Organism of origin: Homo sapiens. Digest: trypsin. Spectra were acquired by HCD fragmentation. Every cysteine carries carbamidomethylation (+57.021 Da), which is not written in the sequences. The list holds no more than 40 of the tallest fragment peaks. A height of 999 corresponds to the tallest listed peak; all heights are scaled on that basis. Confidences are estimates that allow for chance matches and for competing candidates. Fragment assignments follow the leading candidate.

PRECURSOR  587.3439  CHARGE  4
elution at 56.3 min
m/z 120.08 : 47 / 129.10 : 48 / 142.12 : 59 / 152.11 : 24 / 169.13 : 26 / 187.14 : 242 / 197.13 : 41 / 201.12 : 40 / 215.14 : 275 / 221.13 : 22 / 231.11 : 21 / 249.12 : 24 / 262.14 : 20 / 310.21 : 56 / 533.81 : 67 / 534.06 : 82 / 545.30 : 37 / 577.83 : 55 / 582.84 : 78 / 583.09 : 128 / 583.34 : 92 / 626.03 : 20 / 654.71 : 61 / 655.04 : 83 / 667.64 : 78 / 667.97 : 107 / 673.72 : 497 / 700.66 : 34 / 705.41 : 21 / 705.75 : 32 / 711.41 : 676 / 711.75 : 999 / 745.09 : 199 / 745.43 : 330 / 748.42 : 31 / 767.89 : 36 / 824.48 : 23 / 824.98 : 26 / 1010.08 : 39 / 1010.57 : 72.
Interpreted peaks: 545.30: y4, 745.43: y6 +SI, 824.48: y14^2, 654.71: y17^3 +SNL, 1010.08: y18^2 +G, 673.72: y18^3, 711.41: y19^3 +I, 533.81: y19^4, 745.09: y20^3 +T, 215.14: b2 +LT, 197.13: b2-H2O, 310.21: b3-H2O, 187.14: a2, 582.84: precursor-H2O^4, 583.09: precursor-NH3^4, 201.12: LS internal, 534.06: y19^4 isotope, 583.34: precursor-NH3^4 isotope, 655.04: y17^3 isotope, 711.75: y19^3 isotope, 824.98: y14^2 isotope, 1010.57: y18^2 isotope
Rank 1: LTIGSNLSIRIAAYKSILQER
Estimated confidence: 90%
Modifications: none; Precursor mass error: +1.5 ppm; Intensity explained: 85%; Bond coverage: 7 of 20; Protein match: X-ray repair cross-complementing protein 5 (XRCC5, P13010)